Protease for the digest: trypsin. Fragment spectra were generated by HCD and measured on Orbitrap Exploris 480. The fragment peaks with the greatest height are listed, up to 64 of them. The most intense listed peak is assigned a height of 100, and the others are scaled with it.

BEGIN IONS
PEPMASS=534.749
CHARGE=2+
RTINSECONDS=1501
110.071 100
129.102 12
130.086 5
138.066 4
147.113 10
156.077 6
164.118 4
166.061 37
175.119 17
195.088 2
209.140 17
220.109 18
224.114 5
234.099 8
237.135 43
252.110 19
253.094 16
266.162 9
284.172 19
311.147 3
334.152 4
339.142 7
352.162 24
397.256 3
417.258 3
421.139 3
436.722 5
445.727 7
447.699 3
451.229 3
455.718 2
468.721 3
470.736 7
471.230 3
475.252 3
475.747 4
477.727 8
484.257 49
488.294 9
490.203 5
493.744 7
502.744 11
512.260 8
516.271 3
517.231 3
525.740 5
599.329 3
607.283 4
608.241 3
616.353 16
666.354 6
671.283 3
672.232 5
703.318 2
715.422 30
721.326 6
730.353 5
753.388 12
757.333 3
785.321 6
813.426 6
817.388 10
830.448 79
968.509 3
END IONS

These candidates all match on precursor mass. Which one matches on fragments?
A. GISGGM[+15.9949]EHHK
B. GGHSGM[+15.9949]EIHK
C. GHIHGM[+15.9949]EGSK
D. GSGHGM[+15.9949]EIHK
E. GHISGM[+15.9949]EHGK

B, GGHSGM[+15.9949]EIHK. Per candidate, the matched b and y ions number 3 for A, 9 for B, 2 for C, 7 for D and 2 for E.

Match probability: 0.99
Peak identities:
110.071  imm H
252.110  b(3)
284.172  y(2)
129.102  y(1)-H2O
753.388  y(7)-CH4SO
147.113  y(1)
817.388  y(7)
266.162  y(2)-H2O
234.099  b(3)-H2O
477.727  y(8)²⁺
339.142  b(4)
445.727  y(8)-CH4SO²⁺
785.321  b(8)
721.326  b(8)-CH4SO
666.354  y(6)-CH4SO
130.086  y(1)-NH3
730.353  y(6)
525.740  prec-H2O²⁺
224.114  a(3)
757.333  a(8)
468.721  y(8)-H2O²⁺
397.256  y(3)
421.139  internal SGM[+15.9949]E
311.147  a(4)
608.241  b(7)-CH4SO
Likely interfering peptide: VHDVQANKR (2+, m/z 533.79): y(1) 175.119, b(2) 237.135, b(3) 352.162, y(3) 417.258, b(4) 451.229, y(4) 488.294, y(5) 616.353, y(6) 715.422, y(7) 830.448